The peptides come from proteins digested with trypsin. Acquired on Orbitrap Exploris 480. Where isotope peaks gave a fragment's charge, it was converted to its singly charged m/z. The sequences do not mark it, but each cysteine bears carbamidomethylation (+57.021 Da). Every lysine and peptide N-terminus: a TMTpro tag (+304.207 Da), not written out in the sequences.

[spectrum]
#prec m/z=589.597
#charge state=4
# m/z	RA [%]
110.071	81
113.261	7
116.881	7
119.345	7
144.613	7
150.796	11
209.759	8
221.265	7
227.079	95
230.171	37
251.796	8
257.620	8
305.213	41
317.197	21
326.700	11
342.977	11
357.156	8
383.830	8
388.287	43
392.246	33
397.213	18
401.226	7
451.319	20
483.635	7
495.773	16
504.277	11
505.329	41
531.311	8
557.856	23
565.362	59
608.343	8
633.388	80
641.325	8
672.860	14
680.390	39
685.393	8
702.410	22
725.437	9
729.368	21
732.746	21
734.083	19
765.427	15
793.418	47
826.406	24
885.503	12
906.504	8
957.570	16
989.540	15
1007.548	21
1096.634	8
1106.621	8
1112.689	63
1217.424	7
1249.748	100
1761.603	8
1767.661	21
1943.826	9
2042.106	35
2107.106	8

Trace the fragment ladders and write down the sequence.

The neutral mass calculated from the precursor m/z 589.597 and charge 4+ is 2354.359 Da.

y-ion ladder, read starting at the C-terminus, from H2O plus a proton (19.018):
y1 451.319: +432.301 = K(+304.21)
y? 565.362: +114.043 = maybe N, or G + G
y? 680.390: +115.028 = maybe D
y? 1112.689: +432.299 = K(+304.21)
y? 1249.748: +137.059 = H
What remains between the final y ion and the whole peptide (MH+)? 1105.62 = a stretch of undetermined residues

b series (read from the N-terminus; start 1.007, a proton):
b1 392.246: +391.239 = S with the terminal +304.21
b2 505.329: +113.083 = L/I
b3 633.388: +128.059 = Q
b4 793.418: +160.030 = C(+57.02)
b5 906.504: +113.086 = L/I
b6 1007.548: +101.044 = T
b7 1106.621: +99.073 = V

Partial sequence: SLQCLTVHK[gap 115.028][gap 114.043]K. Mass does not tell L from I, so L stands for either.

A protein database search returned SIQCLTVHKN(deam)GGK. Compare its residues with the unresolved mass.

115.028: N(deam), 115.027 by calculation
114.043: GG, 114.043 by calculation
The peptide's calculated mass is 2354.356 Da.

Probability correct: 0.99
Annotation: {"imm(H)": 110.071, "whole tag": 305.213, "b1": 392.246, "y1": 451.319, "b2": 505.329, "y3": 565.362, "b3": 633.388, "y4": 680.390, "internal-HKN(deam)": 685.393, "y8 2+": 725.437, "a4": 765.427, "b4": 793.418, "b5": 906.504, "b6-H2O": 989.540, "b6": 1007.548, "b7": 1106.621, "y5": 1112.689, "y6": 1249.748}